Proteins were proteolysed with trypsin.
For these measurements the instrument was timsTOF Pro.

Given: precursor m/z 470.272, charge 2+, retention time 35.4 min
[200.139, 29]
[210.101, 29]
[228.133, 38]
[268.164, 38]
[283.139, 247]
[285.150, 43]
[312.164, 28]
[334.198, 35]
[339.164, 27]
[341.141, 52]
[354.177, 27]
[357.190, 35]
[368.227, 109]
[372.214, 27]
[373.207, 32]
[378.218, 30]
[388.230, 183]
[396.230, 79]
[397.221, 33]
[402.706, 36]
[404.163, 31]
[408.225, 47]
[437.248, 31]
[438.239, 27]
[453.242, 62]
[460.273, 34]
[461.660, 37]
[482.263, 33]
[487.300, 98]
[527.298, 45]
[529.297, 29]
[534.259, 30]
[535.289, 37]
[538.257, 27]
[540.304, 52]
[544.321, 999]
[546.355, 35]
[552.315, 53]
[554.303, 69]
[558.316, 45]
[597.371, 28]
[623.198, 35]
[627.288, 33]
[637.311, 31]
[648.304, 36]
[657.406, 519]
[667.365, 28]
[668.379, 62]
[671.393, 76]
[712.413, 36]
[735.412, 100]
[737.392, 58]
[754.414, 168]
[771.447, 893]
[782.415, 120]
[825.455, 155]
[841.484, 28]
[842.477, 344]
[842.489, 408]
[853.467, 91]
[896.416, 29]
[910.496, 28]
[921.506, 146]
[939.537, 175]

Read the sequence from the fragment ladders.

The precursor's neutral mass is 938.529 Da, given m/z 470.272 and charge 2+.

y series, C-terminal residue first, counted from water plus a proton (19.018):
y 388.230: +369.212 = residues left unassigned
y 487.300: +99.070 = V
y 544.321: +57.021 = G
y 657.406: +113.085 = L/I
y 771.447: +114.041 = N
y 842.489: +71.042 = A
Step from the last y ion to MH+: 97.05 = P

The b series is read from the N-terminus and starts from a proton (1.007):
b 283.139: +282.132 = residues left unassigned
b 396.230: +113.091 = L/I
b 453.242: +57.012 = G
b 552.315: +99.073 = V
Remainder from the last b ion to MH+ minus water: 369.21 = residues left unassigned

That gives PANLGV(369.212 Da); these steps do not settle the rest. I and L are not distinguished.

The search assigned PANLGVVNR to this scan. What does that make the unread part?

VNR accounts for the 369.212 gap (calc. 369.212).
Whole peptide: calculated 938.530 Da, measured 938.529.

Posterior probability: 99%
Labelled peaks: 200.139 = int NL-CO; 228.133 = int NL; 283.139 = b3; 368.227 = a4; 378.218 = b4-H2O; 388.230 = y3; 396.230 = b4; 453.242 = b5; 487.300 = y4; 527.298 = y5-NH3; 535.289 = b6-NH3; 544.321 = y5; 552.315 = b6; 657.406 = y6; 754.414 = y7-NH3; 771.447 = y7; 825.455 = y8-NH3; 842.489 = y8; 939.537 = p